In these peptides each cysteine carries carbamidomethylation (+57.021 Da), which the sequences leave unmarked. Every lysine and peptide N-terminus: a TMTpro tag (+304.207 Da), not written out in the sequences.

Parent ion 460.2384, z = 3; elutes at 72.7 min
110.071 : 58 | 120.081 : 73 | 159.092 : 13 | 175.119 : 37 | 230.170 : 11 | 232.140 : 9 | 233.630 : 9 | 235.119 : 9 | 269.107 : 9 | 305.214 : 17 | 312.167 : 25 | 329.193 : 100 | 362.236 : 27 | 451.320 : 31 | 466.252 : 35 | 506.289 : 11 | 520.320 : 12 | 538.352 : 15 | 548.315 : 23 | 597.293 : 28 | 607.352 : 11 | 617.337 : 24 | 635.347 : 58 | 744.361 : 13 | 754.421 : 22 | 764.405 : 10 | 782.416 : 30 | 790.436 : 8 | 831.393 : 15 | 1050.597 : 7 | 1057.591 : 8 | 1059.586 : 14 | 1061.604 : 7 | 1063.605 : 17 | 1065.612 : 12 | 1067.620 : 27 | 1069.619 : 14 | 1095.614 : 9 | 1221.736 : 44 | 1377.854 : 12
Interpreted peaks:
imm. H 110.07
imm. F 120.08
imm. W 159.09
y1 175.12
y2 232.14
y4(2+) 233.63
internal-HP 235.12
internal-MH 269.11
cleaved tag 305.21
y3-17 312.17
y3 329.19
b1 362.24
y4 466.25
a2 520.32
b2 548.32
y5 597.29
a3 607.35
b3-18 617.34
b3 635.35
y6 744.36
a4 754.42
b4-18 764.41
b4 782.42
y7 831.39
Potential peptides:
* GWSFMHPGR (99%)
Calculated monoisotopic mass: 1377.6937 Da
Share of listed intensity explained: 73%
Bonds covered: 8 of 8
Protein match: Procollagen-lysine,2-oxoglutarate 5-dioxygenase 2 (Plod2, Q9R0B9)
Location: 705-713
Taxon: Mus musculus
Residues the ladder does not order: none

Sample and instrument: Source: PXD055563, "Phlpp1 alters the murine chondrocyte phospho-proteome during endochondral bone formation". Biological source: Mus musculus. Experimental condition: material: chondrocytes; extract: total protein (unenriched); fraction: 05. The digesting enzyme was trypsin. Spectra were acquired on Orbitrap Fusion Lumos.